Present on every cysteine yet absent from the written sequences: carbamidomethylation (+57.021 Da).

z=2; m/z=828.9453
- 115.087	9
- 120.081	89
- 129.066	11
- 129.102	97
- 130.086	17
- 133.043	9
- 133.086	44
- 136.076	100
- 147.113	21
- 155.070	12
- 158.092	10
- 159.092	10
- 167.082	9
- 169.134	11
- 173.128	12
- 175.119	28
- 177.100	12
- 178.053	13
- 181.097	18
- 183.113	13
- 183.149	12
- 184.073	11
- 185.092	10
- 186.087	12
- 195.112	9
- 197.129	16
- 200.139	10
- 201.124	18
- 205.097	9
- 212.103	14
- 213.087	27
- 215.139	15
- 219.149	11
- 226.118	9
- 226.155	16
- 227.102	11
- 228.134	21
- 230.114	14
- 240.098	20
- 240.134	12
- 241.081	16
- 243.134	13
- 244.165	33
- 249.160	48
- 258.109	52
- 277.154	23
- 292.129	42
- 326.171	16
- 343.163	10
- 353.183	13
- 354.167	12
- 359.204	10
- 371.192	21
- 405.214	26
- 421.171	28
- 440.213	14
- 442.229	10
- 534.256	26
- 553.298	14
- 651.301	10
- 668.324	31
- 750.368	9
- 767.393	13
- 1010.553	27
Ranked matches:
1. IYQEIPDINLDVPK	high
Modified residues: none
Elemental formula: C76H121N17O24
Error: -0.6 ppm
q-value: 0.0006
Assignments: y1-H2O (129.102) | y1-NH3 (130.086) | Imm-Y (136.076) | y1 (147.113) | y2-H2O (226.155) | y2 (244.165) | a2 (249.160) | b2 (277.154) | internal-IPD (326.171) | internal-DIN (343.163) | internal-QEI-H2O (353.183) | internal-QEI (371.192) | b3 (405.214) | internal-YQE (421.171) | internal-PDIN (440.213) | internal-NLDV (442.229) | b4 (534.256) | internal-PDINL (553.298) | internal-PDINLD (668.324) | y9 (1010.553)

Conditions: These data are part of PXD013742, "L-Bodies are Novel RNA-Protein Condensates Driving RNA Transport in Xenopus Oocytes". Source organism: Xenopus laevis. The study isolates L-bodies, RNA-protein condensates involved in RNA localization in Xenopus oocytes, and characterizes their proteome. Cross-linked stage II oocyte lysate was separated by size-exclusion chromatography, and void-volume fraction pools were immunoprecipitated with antibodies against an hnRNP protein or Staufen, or with control IgG, for LC-MS/MS. Sample details: material: oocyte lysate, cross-linked, size-exclusion void-volume fractions; time: stage II oocyte. The enzyme used for digestion was trypsin. Mass spectrometer: Q Exactive.